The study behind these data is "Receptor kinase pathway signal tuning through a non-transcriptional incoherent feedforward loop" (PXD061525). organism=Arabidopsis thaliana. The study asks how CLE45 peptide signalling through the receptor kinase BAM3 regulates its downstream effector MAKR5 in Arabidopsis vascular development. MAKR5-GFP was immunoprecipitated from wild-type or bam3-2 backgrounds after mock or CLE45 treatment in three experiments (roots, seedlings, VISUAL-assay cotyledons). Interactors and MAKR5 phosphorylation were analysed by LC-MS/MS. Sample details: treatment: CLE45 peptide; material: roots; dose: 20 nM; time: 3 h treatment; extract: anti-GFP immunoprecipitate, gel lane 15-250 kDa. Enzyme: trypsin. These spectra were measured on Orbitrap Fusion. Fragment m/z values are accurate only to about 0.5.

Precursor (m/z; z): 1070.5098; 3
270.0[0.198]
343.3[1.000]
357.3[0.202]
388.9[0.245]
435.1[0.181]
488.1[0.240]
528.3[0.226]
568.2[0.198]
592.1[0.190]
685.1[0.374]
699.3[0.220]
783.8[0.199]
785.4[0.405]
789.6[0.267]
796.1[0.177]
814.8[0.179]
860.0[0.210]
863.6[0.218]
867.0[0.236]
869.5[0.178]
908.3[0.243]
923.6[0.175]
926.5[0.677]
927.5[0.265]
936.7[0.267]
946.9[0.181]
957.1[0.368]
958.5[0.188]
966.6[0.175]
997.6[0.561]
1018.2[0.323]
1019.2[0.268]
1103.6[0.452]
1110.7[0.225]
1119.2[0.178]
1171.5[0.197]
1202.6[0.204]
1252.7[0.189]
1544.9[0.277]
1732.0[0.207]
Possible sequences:
- VESTVIESNGSSSMASVC(+57.02)GGC(+57.02)LALQDAGVPVK 90%
Explained intensity: 38%; Bonds covered: 8 of 31; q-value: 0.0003; Order not fixed by the main ion series: V1-S11, S12-S16, C18-C21, L24-Q25, D26-V29, P30-K32
Peak labels: 343.3 (y3), 685.1 (y7), 783.8 (b16 2+), 926.5 (y9), 927.5 (y9 iso1), 997.6 (y10), 1103.6 (b11), 1110.7 (y11), 1252.7 (y12-H2O), 1544.9 (y15)